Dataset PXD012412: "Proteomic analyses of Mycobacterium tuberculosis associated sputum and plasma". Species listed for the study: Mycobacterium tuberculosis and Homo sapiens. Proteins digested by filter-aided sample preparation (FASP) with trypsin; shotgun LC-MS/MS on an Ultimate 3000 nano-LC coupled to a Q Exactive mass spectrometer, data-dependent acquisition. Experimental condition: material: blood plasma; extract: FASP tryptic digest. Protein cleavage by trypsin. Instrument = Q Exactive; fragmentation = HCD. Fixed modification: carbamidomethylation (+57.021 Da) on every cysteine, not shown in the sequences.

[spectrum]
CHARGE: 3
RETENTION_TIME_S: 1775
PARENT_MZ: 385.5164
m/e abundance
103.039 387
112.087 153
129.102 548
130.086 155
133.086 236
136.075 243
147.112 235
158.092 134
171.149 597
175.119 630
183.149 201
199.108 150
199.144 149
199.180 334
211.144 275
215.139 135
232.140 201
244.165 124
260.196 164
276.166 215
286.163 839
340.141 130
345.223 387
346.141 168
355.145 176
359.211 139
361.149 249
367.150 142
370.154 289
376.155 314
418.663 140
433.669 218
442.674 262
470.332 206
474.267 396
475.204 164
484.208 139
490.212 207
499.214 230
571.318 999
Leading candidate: no reliable match
Precursor neutral mass: 1153.527 Da